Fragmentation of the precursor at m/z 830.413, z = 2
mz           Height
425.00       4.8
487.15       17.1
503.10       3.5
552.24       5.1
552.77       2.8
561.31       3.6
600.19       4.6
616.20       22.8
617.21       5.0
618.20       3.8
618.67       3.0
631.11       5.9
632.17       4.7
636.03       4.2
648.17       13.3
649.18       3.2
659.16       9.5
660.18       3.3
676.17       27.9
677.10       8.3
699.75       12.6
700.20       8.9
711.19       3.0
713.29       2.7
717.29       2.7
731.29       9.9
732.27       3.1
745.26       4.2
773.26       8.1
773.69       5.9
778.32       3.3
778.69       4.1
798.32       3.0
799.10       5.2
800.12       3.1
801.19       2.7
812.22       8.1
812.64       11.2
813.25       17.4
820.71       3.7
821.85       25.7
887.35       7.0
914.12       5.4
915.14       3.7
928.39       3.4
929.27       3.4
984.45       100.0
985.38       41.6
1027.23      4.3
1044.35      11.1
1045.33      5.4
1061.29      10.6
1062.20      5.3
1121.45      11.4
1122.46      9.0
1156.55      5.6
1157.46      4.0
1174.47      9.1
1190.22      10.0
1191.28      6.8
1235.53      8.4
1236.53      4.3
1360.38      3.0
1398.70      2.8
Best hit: NFYNHPGVDLTGLGR
Certainty: 99%
Alternative assignments: none
Modified residues: none
Calculated monoisotopic mass: 1658.8165 Da
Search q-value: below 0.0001
Observed mass: 1658.811 Da
Order taken from the database: N1-F2, G7-V8, T11-R15
Peaks accounted for:
  984.45 y10
  985.38 y10 13C
  676.17 b5
  616.20 y6
  813.25 b7-NH3
  648.17 a5
  699.75 y13++
  1121.45 y11
  1044.35 b9
  731.29 y7
  659.16 b5-NH3
  1122.46 y11 13C
  1235.53 y12
  677.10 b5 13C
  812.22 b7-H2O
  773.26 b6
  887.35 y9
  1045.33 b9 13C
  617.21 y6 13C
  425.00 b3
  1027.23 b9-NH3
  1236.53 y12 13C
  745.26 a6
  1157.46 b10
  561.31 y11++
  503.10 y5
  660.18 b5-NH3 13C
  732.27 y7 13C
  1398.70 y13
  713.29 y7-H2O

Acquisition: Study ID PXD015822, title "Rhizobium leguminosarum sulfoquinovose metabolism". This sample is of Rhizobium cf. leguminosarum origin. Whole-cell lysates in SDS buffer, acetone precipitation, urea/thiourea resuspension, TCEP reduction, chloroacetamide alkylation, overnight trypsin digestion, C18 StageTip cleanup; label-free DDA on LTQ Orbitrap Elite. enzyme=trypsin. Instrument = LTQ Orbitrap Elite; fragmentation = CID. Fragment masses are of low resolution, good to about 0.5 m/z.